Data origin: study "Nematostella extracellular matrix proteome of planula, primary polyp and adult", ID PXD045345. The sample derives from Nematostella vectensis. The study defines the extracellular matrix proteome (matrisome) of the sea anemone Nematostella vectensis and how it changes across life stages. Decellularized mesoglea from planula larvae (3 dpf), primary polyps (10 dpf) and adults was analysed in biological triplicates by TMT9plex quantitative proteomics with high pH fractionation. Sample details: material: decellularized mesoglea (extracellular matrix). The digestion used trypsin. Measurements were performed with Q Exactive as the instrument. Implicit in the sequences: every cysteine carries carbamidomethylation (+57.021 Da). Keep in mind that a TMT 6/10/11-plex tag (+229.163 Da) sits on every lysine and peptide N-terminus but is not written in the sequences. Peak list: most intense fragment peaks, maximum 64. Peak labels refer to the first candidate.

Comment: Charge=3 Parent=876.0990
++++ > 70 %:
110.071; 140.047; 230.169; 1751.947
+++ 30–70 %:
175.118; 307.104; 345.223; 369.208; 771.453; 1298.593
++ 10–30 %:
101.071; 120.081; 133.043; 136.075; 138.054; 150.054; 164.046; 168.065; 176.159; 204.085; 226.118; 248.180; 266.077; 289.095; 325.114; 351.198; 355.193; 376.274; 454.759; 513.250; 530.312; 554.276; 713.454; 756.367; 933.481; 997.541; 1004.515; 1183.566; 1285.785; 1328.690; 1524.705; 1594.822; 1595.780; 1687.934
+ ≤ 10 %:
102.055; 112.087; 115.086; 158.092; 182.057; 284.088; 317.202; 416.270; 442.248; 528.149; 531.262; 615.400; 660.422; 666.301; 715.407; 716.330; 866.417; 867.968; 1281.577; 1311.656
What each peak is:
y1+ +R 175.118
y3+ +GI 345.223
y8+ 933.481
y9+ +A 1004.515
y12+ +PQV 1328.690
b1+ +S 317.202
b2+ +V 416.270
b3+ +N 530.312
b5+ +LQ 771.453
b6++ +H 454.759
b8+ +CD 1183.566
b9+ +D 1298.593
y1-NH3+ 158.092
y6-NH3+ 716.330
y12-NH3+ 1311.656
b9-NH3+ 1281.577
int(HCDD) 528.149
imm. Q 101.071
imm. H 110.071
imm. R-NH3 112.087
imm. C(cam) 133.043
tag ion 230.169
Best candidate: SVNLQHCDDPQVASLCLDGIR
Certainty: confident
Other possibilities: n/a
Molecular formula: C106[13C]4H181N32[15N]O37S2
Precursor mass error: -3.4 ppm
Share of listed intensity explained: 41%
Bond coverage: 11 of 20
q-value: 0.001
Protein: SEC7 domain-containing protein (NEMVEDRAFT_v1g102625, A7S350)
Location: 941-961
Organism: Nematostella vectensis
Neutral mass: 2625.275 Da
Peptide ends: one end was not made by the enzyme
Residues the ladder does not order: L4-Q5, C7-D8, P10-V12, S14-D18, G19-I20